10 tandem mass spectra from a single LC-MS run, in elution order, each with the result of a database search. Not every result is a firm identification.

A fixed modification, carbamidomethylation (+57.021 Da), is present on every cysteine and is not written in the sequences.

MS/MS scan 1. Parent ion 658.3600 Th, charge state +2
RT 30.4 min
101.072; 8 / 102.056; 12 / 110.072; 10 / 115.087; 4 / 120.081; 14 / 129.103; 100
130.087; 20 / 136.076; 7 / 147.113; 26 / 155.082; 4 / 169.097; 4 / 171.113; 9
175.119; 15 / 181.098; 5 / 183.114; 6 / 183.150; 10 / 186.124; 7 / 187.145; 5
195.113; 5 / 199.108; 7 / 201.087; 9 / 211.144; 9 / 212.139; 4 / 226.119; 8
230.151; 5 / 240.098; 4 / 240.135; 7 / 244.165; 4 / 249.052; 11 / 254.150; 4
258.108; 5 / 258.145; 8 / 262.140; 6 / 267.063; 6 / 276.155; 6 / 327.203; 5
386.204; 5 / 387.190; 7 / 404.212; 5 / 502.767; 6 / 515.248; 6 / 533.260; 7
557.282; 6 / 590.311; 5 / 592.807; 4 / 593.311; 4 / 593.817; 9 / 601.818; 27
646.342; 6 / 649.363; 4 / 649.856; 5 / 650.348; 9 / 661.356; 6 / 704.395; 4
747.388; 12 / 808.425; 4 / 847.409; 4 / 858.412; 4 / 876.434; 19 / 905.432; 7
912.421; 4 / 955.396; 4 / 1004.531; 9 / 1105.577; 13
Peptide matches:
- LPTKETIEQEK, firm, 99%
Chemical formula: C57H98N14O21
Calculated mass: 1314.7031 Da
Precursor mass error: +1.8 ppm
Protein: Thymosin beta-10 (TMSB10, P63313)
Organism: Homo sapiens
Measured neutral mass: 1314.705 Da
Matched peaks: 101.072 imm. Q, 102.056 imm. E, 129.103 y1-H2O, 130.087 y1-NH3, 147.113 y1, 183.150 a2, 211.144 b2, 258.145 y2-H2O, 276.155 y2, 327.203 internal-PTK, 386.204 y3-H2O, 387.190 y3-NH3, 404.212 y3, 502.767 y8(2+), 515.248 y4-H2O, 533.260 y4, 592.807 y10-H2O(2+), 593.311 y10-NH3(2+), 601.818 y10(2+), 646.342 y5, 747.388 y6, 876.434 y7, 1004.531 y8, 1105.577 y9

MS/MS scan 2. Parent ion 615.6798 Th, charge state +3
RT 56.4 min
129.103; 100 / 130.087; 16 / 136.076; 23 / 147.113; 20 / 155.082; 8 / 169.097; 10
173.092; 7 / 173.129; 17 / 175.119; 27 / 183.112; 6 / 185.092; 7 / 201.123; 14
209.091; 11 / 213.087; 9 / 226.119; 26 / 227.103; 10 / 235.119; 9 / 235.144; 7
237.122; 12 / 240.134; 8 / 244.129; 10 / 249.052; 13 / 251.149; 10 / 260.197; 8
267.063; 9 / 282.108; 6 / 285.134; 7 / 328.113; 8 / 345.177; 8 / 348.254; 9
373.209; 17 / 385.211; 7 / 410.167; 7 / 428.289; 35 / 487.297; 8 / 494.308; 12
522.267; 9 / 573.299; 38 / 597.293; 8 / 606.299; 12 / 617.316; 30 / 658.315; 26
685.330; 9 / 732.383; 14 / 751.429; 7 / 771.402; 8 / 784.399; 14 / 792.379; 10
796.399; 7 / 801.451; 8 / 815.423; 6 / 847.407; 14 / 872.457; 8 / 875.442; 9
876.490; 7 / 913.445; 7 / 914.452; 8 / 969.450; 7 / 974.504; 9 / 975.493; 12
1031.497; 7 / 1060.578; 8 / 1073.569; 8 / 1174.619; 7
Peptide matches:
- DKTVVNKDVFRDPALK, good, 90%
Chemical formula: C82H137N23O25
Calculated mass: 1844.0156 Da
Precursor mass error: +1.1 ppm
Protein: Large ribosomal subunit protein eL27 (RPL27, P61353)
Organism: Homo sapiens
Measured neutral mass: 1844.018 Da
Matched peaks: 129.103 y1-H2O, 130.087 y1-NH3, 147.113 y1, 173.092 b3(2+), 226.119 b2-H2O, 227.103 b2-NH3, 244.129 b2, 260.197 y2, 345.177 b3, 428.289 y4, 801.451 y14(2+), 1060.578 y9

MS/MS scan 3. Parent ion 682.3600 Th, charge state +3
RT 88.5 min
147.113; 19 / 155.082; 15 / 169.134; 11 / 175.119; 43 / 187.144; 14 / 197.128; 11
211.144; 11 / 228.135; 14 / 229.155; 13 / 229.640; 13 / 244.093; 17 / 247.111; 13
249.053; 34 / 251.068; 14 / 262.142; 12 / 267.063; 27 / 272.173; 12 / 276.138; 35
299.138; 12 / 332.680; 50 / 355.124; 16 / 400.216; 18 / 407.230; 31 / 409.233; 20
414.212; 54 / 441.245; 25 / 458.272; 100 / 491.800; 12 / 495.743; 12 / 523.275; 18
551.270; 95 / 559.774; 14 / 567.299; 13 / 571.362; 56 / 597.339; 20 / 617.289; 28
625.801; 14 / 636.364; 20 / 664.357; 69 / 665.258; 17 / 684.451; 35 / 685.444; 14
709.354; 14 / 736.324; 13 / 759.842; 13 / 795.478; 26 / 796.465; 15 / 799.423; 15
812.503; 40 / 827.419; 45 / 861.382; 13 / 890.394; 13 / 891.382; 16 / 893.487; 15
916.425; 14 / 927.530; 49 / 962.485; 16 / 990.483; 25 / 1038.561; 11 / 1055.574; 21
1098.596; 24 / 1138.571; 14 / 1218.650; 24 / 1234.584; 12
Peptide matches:
- REQHLYYQDQLLPVSR, firm, 99%
Chemical formula: C91H141N27O27
Calculated mass: 2044.0490 Da
Precursor mass error: +4.5 ppm
Measured neutral mass: 2044.058 Da
Matched peaks: 169.134 internal-PV-CO, 175.119 y1, 197.128 internal-PV, 211.144 internal-LP, 229.640 y4(2+), 244.093 internal-QD, 276.138 b4(2+), 332.680 b5(2+), 414.212 b3, 441.245 y4-NH3, 458.272 y4, 495.743 b7(2+), 523.275 a4, 551.270 b4, 559.774 b8(2+), 571.362 y5, 617.289 b9(2+), 664.357 b5, 684.451 y6, 795.478 y7-NH3, 799.423 a6, 812.503 y7, 827.419 b6, 927.530 y8, 962.485 a7, 990.483 b7, 1038.561 y9-NH3, 1055.574 y9, 1218.650 y10

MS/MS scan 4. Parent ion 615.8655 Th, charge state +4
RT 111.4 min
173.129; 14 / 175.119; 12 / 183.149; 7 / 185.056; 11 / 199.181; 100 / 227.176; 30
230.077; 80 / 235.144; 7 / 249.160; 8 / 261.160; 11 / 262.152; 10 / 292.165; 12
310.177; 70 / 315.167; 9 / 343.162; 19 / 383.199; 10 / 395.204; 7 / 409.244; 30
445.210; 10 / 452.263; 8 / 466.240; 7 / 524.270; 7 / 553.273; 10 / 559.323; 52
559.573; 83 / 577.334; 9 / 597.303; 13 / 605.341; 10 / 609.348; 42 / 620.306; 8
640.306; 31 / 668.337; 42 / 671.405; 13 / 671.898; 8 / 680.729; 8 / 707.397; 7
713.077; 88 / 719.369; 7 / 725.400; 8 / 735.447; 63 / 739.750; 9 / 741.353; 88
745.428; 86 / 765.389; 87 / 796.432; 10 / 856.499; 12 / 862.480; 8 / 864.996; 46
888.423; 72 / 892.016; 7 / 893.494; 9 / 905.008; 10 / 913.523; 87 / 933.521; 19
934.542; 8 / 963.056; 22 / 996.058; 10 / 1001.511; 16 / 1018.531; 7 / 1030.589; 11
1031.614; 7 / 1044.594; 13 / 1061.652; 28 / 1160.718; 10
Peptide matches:
- ILPPTRPTDKPLRLPLQDVYK, firm, 99%
Chemical formula: C114H190N30O30
Calculated mass: 2459.4264 Da
Precursor mass error: +2.6 ppm
Measured neutral mass: 2459.433 Da
Matched peaks: 199.181 a2, 227.176 b2, 292.165 y2-H2O, 310.177 y2, 343.162 internal-QDV, 409.244 y3, 452.263 internal-PPTR, 524.270 y4, 559.323 y19(4+), 559.573 y19(4+) M+1, 668.337 internal-PTRPTD, 671.405 y11(2+), 680.729 y17(3+), 713.077 y18(3+), 735.447 y12(2+), 745.428 y19(3+), 862.480 y7, 892.016 y15(2+)

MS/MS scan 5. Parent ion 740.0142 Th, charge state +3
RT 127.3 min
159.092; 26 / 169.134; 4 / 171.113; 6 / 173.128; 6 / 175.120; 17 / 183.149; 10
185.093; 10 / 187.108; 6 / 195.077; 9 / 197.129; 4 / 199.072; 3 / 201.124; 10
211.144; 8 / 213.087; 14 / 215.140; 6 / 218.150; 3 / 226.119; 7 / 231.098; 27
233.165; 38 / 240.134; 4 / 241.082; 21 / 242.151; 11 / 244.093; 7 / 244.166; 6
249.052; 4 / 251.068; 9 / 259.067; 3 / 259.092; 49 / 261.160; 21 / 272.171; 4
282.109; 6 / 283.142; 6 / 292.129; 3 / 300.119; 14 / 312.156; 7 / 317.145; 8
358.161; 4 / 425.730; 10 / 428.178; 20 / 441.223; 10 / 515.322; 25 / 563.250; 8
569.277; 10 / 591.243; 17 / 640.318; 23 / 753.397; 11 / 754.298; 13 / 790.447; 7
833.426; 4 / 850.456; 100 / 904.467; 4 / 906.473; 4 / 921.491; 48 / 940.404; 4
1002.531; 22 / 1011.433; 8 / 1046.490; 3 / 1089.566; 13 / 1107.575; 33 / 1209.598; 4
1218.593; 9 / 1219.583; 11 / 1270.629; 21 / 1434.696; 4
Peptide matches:
- EEVPSDQYYWAPLAQHER, firm, 99%
Chemical formula: C100H140N26O32
Calculated mass: 2217.0127 Da
Precursor mass error: +3.6 ppm
Protein: Catenin delta-1 (CTNND1, O60716)
Organism: Homo sapiens
Measured neutral mass: 2217.021 Da
Matched peaks: 159.092 imm. W, 169.134 internal-VP-CO, 175.120 y1, 183.149 internal-PL-CO, 185.093 internal-PS, 197.129 internal-VP, 211.144 internal-PL, 231.098 a2, 241.082 b2-H2O, 244.093 internal-DQ, 259.092 b2, 282.109 internal-PSD-H2O, 292.129 internal-QY, 300.119 internal-PSD, 358.161 b3, 425.730 y7(2+), 428.178 internal-PSDQ, 441.223 y3, 569.277 y4, 591.243 internal-PSDQY, 640.318 y5, 753.397 y6, 833.426 y7-NH3, 850.456 y7, 904.467 y8-NH3, 921.491 y8, 1089.566 y9-H2O, 1107.575 y9, 1270.629 y10

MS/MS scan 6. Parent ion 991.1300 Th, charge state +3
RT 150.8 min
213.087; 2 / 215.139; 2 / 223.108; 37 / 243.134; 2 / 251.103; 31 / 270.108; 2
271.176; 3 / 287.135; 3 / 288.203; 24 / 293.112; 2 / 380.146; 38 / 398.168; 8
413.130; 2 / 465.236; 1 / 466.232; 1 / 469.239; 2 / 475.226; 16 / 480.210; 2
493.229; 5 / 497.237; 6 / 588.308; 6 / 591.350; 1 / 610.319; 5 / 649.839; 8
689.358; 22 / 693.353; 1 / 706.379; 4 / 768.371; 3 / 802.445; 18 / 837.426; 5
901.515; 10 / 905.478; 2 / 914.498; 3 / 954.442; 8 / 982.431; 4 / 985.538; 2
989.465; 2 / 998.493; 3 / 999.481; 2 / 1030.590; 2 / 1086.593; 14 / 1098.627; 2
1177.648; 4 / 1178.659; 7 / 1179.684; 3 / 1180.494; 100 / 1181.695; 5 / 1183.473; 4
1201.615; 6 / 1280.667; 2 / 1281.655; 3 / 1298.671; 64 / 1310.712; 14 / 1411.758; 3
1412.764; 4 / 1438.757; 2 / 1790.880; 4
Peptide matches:
- MAMAASSSSVEKSYELPDGQVITIGNER picked at isotope +1, good, 90%
Chemical formula: C124H204N34O46S2
Calculated mass: 2969.4110 Da
Protein: Putative beta-actin-like protein 3 (POTEKP, Q9BYX7)
Organism: Homo sapiens
Measured neutral mass: 2970.368 Da (M+1 peak)
Matched peaks: 270.108 internal-PDG, 287.135 y2-NH3, 380.146 internal-SYE, 398.168 internal-PDGQ, 475.226 y4, 493.229 internal-SYEL, 497.237 internal-PDGQV, 588.308 y5, 610.319 internal-PDGQVI, 649.839 y12(2+), 689.358 y6, 706.379 y13(2+), 802.445 y7, 901.515 y8, 1086.593 y10, 1201.615 y11, 1280.667 y12-H2O, 1281.655 y12-NH3, 1298.671 y12, 1411.758 y13, 1412.764 y13 M+1, 1790.880 y16

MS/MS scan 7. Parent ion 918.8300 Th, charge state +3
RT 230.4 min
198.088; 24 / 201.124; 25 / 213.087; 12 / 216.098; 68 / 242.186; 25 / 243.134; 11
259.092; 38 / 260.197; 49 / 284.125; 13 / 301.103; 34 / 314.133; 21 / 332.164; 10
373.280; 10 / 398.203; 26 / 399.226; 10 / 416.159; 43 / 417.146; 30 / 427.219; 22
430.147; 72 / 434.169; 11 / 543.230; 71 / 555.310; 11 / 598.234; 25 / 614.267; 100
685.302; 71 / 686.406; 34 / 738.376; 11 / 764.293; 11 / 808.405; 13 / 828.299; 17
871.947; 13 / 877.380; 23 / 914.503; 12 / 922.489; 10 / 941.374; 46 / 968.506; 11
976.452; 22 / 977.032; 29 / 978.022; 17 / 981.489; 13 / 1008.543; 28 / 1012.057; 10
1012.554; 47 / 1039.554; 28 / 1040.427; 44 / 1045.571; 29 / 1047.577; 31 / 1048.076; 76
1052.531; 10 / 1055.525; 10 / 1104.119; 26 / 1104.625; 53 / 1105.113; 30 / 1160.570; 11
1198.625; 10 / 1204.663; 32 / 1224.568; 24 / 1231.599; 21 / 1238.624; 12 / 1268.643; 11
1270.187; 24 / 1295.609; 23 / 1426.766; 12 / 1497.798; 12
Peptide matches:
- NTMSLLAANN(deam)LLAGLRGEPMPSELKL, tentative, 50%
- NTMSLLAAN(deam)NLLAGLRGEPMPSELKL, tentative, 45%
Protein: Glyoxylate reductase/hydroxypyruvate reductase (GRHPR, Q9UBQ7)
Organism: Homo sapiens
Measured neutral mass: 2753.468 Da
Matched peaks (first sequence): 198.088 b2-H2O, 216.098 b2, 242.186 y2-H2O, 260.197 y2, 284.125 internal-GEP, 314.133 internal-PSE, 332.164 internal-MSL, 373.280 y3, 416.159 b4-H2O, 417.146 b4-NH3, 427.219 internal-PSEL, 434.169 b4, 555.310 internal-PSELK, 686.406 y6, 914.503 y8, 968.506 y18-NH3(2+), 977.032 y18(2+), 1012.554 y19(2+), 1039.554 y20-NH3(2+), 1048.076 y20(2+), 1104.625 y21(2+), 1204.663 y23(2+), 1270.187 y24(2+), 1426.766 y13, 1497.798 y14

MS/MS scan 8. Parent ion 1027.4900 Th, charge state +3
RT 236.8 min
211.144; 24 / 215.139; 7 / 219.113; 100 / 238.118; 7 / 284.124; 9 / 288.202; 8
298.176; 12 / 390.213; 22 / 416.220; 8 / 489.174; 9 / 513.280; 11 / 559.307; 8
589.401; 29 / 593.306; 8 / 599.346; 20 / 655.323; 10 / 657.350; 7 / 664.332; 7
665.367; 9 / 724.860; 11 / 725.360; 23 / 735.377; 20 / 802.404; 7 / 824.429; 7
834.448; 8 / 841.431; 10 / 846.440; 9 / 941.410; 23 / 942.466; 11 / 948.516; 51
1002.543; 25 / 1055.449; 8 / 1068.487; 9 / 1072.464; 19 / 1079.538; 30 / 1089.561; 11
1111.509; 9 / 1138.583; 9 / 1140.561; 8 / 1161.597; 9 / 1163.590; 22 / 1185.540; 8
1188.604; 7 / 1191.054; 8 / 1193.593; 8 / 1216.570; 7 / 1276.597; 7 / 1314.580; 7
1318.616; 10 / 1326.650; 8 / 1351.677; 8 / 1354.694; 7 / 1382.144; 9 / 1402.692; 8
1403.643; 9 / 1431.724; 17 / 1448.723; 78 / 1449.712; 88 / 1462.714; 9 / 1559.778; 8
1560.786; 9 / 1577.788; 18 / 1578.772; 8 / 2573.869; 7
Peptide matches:
- AFVPISGWN(deam)GDNMLEPSANMPWFKGWK, tentative, 50%
- AFVPISGWNGDNMLEPSANMPWFKGWK picked at isotope +1, speculative, 25%
- AFVPISGWNGDN(deam)MLEPSANMPWFKGWK, speculative, 15%
Measured neutral mass: 3079.448 Da
Matched peaks (first sequence): 219.113 b2, 298.176 internal-PIS, 390.213 y3, 559.307 internal-PWFK, 665.367 y5, 724.860 y12(2+), 802.404 internal-PWFKGW, 948.516 y7, 1079.538 y8, 1193.593 y9, 1351.677 y11, 1382.144 y24(2+), 1448.723 y12, 1577.788 y13

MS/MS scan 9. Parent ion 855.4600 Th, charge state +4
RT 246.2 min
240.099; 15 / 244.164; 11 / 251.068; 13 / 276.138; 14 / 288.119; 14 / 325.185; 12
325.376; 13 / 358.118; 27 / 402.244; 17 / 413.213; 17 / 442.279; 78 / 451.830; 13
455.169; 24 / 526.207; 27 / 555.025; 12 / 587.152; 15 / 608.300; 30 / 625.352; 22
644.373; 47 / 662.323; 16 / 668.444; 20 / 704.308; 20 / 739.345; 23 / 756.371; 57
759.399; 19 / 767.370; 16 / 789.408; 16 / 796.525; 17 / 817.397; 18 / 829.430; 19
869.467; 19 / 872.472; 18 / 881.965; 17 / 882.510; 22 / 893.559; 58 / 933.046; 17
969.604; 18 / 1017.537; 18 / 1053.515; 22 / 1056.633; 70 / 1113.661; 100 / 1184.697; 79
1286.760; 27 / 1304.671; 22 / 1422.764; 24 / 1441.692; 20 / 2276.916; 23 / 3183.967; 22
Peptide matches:
- KDGPLNMILDDGGDLTN(deam)LIHTKYPQLLPGIR, good, 90%
Chemical formula: C152H248N40O47S
Calculated mass: 3417.7966 Da
Precursor mass error: +4.2 ppm
Protein: Adenosylhomocysteinase (AHCY, P23526)
Organism: Homo sapiens
Measured neutral mass: 3417.811 Da
Matched peaks: 325.185 internal-PLN, 442.279 y4, 608.300 b6-NH3, 668.444 y6, 739.345 b7-NH3, 756.371 b7, 869.467 b8, 882.510 y15(2+), 893.559 y8, 933.046 y16(2+), 1056.633 y9, 1184.697 y10

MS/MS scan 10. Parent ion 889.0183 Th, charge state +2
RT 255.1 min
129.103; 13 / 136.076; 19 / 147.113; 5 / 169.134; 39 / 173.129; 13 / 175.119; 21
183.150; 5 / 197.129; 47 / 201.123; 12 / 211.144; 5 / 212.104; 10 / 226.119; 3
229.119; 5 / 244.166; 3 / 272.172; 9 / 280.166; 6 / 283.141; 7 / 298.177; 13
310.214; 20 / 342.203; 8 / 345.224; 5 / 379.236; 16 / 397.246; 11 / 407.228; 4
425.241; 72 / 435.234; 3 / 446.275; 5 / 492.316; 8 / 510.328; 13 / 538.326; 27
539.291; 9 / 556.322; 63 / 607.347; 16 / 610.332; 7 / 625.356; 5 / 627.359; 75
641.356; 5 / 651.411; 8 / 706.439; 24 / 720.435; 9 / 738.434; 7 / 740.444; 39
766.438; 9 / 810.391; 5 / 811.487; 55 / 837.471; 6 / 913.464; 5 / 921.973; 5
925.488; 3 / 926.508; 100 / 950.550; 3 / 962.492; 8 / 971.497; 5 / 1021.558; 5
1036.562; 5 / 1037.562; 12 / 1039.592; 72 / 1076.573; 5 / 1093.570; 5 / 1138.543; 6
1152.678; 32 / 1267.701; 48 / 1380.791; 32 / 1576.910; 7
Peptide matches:
- SLPVLDLIDAIAPNAVR, firm, 99%
Chemical formula: C80H137N21O24
Calculated mass: 1776.0145 Da
Precursor mass error: +4.2 ppm
Protein: Plastin-1 (PLS1, Q14651)
Organism: Homo sapiens
Measured neutral mass: 1776.022 Da
Matched peaks: 169.134 internal-PV-CO, 173.129 a2, 175.119 y1, 183.150 internal-LP-CO, 197.129 internal-PV, 201.123 b2, 211.144 internal-LP, 212.104 internal-PN, 229.119 internal-LD, 280.166 b3-H2O, 283.141 internal-APN, 298.177 b3, 310.214 internal-LPV, 342.203 internal-LDL, 345.224 y3, 379.236 b4-H2O, 397.246 b4, 425.241 internal-PVLD, 492.316 b5-H2O, 510.328 b5, 538.326 internal-PVLDL, 539.291 y5-NH3, 556.322 y5, 607.347 b6-H2O, 610.332 y6-NH3, 625.356 b6, 627.359 y6, 651.411 internal-PVLDLI, 720.435 b7-H2O, 738.434 b7, 740.444 y7, 811.487 y8, 926.508 y9, 1039.592 y10, 1152.678 y11, 1267.701 y12, 1380.791 y13, 1576.910 y15

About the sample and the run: organism=Homo sapiens. Colon mucosa biopsies from ulcerative colitis patients (non-inflamed tissue) and healthy controls were profiled by label-free proteomics to study the host-microbial interacting surface. Ten patients and ten controls were sampled, and each biopsy was analysed in technical triplicate in one batch. Sample details: material: colon mucosa biopsy (sigmoid); clinical group: ulcerative colitis (non-inflamed tissue); method: nanoLC C18, Q Exactive Plus, positive DDA, label-free. Fragmented using HCD.